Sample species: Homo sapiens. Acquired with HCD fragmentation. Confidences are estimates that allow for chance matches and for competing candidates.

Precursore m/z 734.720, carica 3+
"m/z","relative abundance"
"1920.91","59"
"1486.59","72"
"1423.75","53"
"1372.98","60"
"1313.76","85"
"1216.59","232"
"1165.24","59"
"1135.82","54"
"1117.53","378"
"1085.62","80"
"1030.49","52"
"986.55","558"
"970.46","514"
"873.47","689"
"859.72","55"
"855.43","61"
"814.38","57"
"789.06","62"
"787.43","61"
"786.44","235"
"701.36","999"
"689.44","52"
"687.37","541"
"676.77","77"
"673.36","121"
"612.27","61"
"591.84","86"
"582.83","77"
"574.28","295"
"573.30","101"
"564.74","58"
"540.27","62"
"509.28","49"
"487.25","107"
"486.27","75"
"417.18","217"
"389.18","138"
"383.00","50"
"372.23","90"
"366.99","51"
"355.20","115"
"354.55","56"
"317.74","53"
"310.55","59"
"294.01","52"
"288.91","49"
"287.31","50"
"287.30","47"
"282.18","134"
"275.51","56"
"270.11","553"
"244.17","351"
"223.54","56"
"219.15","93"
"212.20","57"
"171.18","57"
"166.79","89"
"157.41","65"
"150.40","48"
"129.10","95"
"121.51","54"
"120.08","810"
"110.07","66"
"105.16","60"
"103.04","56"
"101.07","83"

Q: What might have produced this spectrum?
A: RESLSQPGDFVLSVLSDQPK (very strong, 99%)

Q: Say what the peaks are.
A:
- y2, 244.17
- y3, 372.23
- y4, 487.25
- y5, 574.28
- y6, 687.37
- y7, 786.44
- y8, 873.47
- y9, 986.55
- y10, 1085.62
- b4, 486.27
- b5, 573.30
- b6, 701.36
- b8, 855.43
- b9, 970.46
- b10, 1117.53
- b11, 1216.59
- y1-18, 129.10
- y3-17, 355.20
- a6, 673.36
- int. PGD, 270.11
- int. PGDF, 417.18
- immonium Q, 101.07
- immonium F, 120.08

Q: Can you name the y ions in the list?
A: y2, y3, y4, y5, y6, y7, y8, y9 and y10.